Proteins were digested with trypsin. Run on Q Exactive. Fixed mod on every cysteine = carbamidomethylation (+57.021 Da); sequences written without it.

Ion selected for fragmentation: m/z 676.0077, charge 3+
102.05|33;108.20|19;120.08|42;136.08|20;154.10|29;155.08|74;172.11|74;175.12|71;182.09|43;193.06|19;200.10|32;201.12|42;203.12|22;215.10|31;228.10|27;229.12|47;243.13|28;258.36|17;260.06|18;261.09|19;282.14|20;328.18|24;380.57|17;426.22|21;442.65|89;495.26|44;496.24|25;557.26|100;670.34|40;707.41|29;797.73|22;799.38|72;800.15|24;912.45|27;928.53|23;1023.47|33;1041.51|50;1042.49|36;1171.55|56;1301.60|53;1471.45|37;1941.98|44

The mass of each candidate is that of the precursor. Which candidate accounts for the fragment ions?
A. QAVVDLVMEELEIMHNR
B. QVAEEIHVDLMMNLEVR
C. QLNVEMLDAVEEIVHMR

A, which is QAVVDLVMEELEIMHNR. Count of matched b and y ions: 8 for A, 3 for B and 2 for C.

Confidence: 0.99
Peak assignments:
175.12: y1
426.22: y3
557.26: y4
670.34: y5
799.38: y6
1041.51: y8
1301.60: y10
200.10: b2
182.09: b2-H2O
282.14: b3-NH3
495.26: b5-H2O
496.24: b5-NH3
707.41: b7-H2O
172.11: a2
201.12: int. DL-CO
215.10: int. VD
229.12: int. DL
243.13: int. EL
261.09: int. ME
328.18: int. VDL
102.05: immonium E